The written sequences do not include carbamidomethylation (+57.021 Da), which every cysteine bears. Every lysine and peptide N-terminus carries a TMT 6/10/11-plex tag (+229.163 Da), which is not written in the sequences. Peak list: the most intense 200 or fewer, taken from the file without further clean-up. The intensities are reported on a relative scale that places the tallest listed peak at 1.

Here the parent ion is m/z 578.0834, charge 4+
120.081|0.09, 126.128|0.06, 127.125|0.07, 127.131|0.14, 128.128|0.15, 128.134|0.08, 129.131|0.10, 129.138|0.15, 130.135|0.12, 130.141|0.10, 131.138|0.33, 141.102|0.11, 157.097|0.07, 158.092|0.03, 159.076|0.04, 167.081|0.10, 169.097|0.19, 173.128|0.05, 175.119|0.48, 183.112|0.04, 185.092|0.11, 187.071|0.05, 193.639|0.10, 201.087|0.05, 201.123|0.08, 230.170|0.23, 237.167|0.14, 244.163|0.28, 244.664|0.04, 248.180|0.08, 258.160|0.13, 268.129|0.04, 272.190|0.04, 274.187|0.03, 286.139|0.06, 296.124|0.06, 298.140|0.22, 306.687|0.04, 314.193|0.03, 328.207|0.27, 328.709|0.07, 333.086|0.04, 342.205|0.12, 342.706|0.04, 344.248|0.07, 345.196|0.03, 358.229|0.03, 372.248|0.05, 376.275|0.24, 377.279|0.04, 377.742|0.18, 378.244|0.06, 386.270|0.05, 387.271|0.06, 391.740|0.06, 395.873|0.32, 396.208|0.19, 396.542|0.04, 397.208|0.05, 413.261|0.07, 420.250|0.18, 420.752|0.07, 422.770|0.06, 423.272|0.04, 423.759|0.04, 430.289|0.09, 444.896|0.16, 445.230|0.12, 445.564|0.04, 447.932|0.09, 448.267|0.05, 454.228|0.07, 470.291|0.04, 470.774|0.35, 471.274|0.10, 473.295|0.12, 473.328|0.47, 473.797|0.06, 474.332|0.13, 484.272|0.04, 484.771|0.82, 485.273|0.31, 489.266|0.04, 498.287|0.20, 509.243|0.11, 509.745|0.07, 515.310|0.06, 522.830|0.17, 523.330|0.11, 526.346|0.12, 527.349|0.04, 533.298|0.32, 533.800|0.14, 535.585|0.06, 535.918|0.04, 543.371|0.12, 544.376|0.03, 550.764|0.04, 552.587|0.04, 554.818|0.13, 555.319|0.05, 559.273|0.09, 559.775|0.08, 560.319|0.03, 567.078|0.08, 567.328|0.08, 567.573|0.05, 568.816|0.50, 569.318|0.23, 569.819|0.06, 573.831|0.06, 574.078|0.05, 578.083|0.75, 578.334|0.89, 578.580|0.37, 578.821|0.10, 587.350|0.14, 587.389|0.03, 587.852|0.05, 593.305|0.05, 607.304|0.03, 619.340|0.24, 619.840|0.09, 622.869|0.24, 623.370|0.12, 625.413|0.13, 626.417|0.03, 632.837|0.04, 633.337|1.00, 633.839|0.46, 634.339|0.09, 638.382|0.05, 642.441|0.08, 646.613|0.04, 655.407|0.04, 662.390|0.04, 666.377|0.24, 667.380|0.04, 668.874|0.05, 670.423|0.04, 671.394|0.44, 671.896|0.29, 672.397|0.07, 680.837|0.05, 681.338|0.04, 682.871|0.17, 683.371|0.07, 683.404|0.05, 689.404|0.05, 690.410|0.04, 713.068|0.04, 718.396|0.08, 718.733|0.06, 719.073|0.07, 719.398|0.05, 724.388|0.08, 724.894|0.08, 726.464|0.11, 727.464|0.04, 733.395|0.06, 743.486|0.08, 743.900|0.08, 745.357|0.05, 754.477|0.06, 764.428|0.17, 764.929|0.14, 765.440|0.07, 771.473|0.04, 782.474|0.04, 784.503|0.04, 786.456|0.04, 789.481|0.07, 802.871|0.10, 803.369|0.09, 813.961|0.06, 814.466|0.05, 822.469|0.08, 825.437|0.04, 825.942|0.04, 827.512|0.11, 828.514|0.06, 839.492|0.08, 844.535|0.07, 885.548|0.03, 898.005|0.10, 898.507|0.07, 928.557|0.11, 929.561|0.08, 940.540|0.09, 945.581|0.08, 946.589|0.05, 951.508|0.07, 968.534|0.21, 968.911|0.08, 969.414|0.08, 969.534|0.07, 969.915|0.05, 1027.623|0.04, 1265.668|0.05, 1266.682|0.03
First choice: REPAVGEPAEVTTTVLVRR (0.99)
Molecular formula: C97[13C]4H174N29[15N]O31
Precursor mass error: -0.9 ppm
Explained intensity: 70%
Bonds covered: 17 of 18
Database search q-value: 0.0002
Source protein: Intercellular adhesion molecule 1 (ICAM1, P05362)
Location: 159-177
Species: Homo sapiens
Neutral mass: 2308.304 Da
Residues the ladder does not order: V17-R18
Annotation: reporter ion = 126.128 | reporter ion = 127.125 | reporter ion = 127.131 | reporter ion = 128.128 | reporter ion = 128.134 | reporter ion = 129.131 | reporter ion = 129.138 | reporter ion = 130.135 | reporter ion = 130.141 | reporter ion = 131.138 | PA-28 internal = 141.102 | VG internal = 157.097 | y1-17 = 158.092 | GE-28 internal = 159.076 | PA internal = 169.097 | VT-28 internal = 173.128 | y1 = 175.119 | VT-18 internal = 183.112 | GE internal = 187.071 | b1^2 = 193.639 | AE internal = 201.087 | VT internal = 201.123 | intact tag = 230.170 | b2^2 = 258.160 | VGE-18 internal = 268.129 | y4^2 = 272.190 | VGE internal = 286.139 | EPA internal = 298.140 | b3^2 = 306.687 | y2-17 = 314.193 | b4^2 = 342.205 | b4^2 isotope = 342.706 | y6^2 = 372.248 | b1 = 386.270 | b5^2 = 391.740 | EPAV internal = 397.208 | y3-17 = 413.261 | b6^2 = 420.250 | b6^2 isotope = 420.752 | y7^2 = 422.770 | y7^2 isotope = 423.272 | y3 = 430.289 | y12^3 = 447.932 | y12^3 isotope = 448.267 | PAVGE internal = 454.228 | y8^2 = 473.295 | y8^2 isotope = 473.797 | b7^2 = 484.771 | b7^2 isotope = 485.273 | b2-17 = 498.287 | b2 = 515.310 | y9^2 = 522.830 | y9^2 isotope = 523.330 | y4-17 = 526.346 | y4-17 isotope = 527.349 | b8^2 = 533.298 | b8^2 isotope = 533.800 | y4 = 543.371 | y4 isotope = 544.376 | b9^2 = 568.816 | b9^2 isotope = 569.318 | b9^2 2nd isotope = 569.819 | prec-17^4 = 573.831 | prec-17^4 isotope = 574.078 | prec^4 = 578.083 | prec^4 isotope = 578.334 | prec^4 2nd isotope = 578.580 | y10^2 = 587.350 | y10^2 isotope = 587.852 | y11^2 = 622.869 | y11^2 isotope = 623.370 | y5-17 = 625.413 | y5-17 isotope = 626.417 | b10^2 = 633.337 | b10^2 isotope = 633.839 | b10^2 2nd isotope = 634.339 | y5 = 642.441 | a4 = 655.407 | y12-18^2 = 662.390 | b4-17 = 666.377 | b4-17 isotope = 667.380 | y12^2 = 671.394 | y12^2 isotope = 671.896 | y12^2 2nd isotope = 672.397 | b11^2 = 682.871 | b11^2 isotope = 683.371 | b4 = 683.404 | b12-18^2 = 724.388 | b12-18^2 isotope = 724.894 | y6-17 = 726.464 | y6-17 isotope = 727.464 | b12^2 = 733.395 | y6 = 743.486 | a5 = 754.477 | y14^2 = 764.428 | y14^2 isotope = 764.929 | b5 = 782.474 | y15^2 = 813.961 | y15^2 isotope = 814.466 | b6-17 = 822.469 | b14-18^2 = 825.437 | b14-18^2 isotope = 825.942 | y7-17 = 827.512 | y7-17 isotope = 828.514 | b6 = 839.492 | y7 = 844.535 | y17^2 = 898.005 | y17^2 isotope = 898.507 | y8-17 = 928.557 | y8-17 isotope = 929.561 | a7 = 940.540 | y8 = 945.581 | y8 isotope = 946.589 | b7-17 = 951.508 | b7 = 968.534 | b7 isotope = 969.534 | y9-17 = 1027.623 | b10 = 1265.668 | b10 isotope = 1266.682

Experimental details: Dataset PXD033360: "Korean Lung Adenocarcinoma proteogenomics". The analysed material came from Homo sapiens. Sample conditions: material: lung tissue; clinical group: never-smoker lung adenocarcinoma without EGFR or ALK alteration; extract: tryptic peptides, high-pH reversed-phase fraction, global proteome; fraction: 3. Enzyme: trypsin. The measurements used Q Exactive as the mass spectrometer and HCD for fragmentation.